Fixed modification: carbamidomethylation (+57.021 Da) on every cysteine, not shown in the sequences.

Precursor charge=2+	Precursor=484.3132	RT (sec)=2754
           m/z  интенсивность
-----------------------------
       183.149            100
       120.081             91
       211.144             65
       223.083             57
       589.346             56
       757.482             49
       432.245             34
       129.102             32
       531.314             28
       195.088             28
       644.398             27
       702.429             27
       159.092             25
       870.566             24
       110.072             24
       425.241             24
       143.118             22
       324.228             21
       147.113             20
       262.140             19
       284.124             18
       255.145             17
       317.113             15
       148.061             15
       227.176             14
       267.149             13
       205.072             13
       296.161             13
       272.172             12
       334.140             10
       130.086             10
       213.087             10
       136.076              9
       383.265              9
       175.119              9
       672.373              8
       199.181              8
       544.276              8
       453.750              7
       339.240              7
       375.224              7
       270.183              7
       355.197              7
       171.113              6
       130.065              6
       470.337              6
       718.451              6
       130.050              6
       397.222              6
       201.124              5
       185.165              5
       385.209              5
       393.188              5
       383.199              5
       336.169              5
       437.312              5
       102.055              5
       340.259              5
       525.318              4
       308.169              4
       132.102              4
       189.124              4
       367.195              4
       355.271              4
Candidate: PLLLVGLDK [0.99]
Elemental formula: C46H82N10O12
Theoretical neutral mass: 966.6114 Da
Mass error: +0.5 ppm
Share of listed intensity explained: 42%
Cleavages seen: 8 of 8
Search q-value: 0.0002
Protein match: Small ribosomal subunit protein uS9A (RPS16A, P0CX51)
Position in protein: 51-59
Observed mass: 966.612 Da
Peak assignments:
129.102: y1-H2O
130.086: y1-NH3
147.113: y1
183.149: a2
211.144: b2
262.140: y2
270.183: internal LVG
324.228: b3
340.259: internal LLL
375.224: y3
383.265: internal LLVG
385.209: internal VGLD
432.245: y4
437.312: b4
531.314: y5
644.398: y6
757.482: y7
870.566: y8

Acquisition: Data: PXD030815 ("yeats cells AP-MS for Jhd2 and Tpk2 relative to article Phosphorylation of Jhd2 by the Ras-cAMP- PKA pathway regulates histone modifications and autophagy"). The biological material was derived from Saccharomyces cerevisiae. The study asks how glucose availability, via the Ras-cAMP-PKA pathway, regulates histone H3K4 trimethylation through phosphorylation of the demethylase Jhd2 by the PKA subunit Tpk2. Affinity purification-mass spectrometry of tagged Jhd2 and Tpk2 from yeast was used to find interacting proteins and to map Jhd2 phosphorylation sites (S321, S340). The sample: material: affinity-purified protein complexes from cell lysate; medium: YPD rich medium; time: grown to OD600 1.0; extract: anti-FLAG or IgG bead affinity purification, on-bead trypsin digest. The digesting enzyme was trypsin. Mass spectrometer: Q Exactive HF. Fragmentation method: HCD.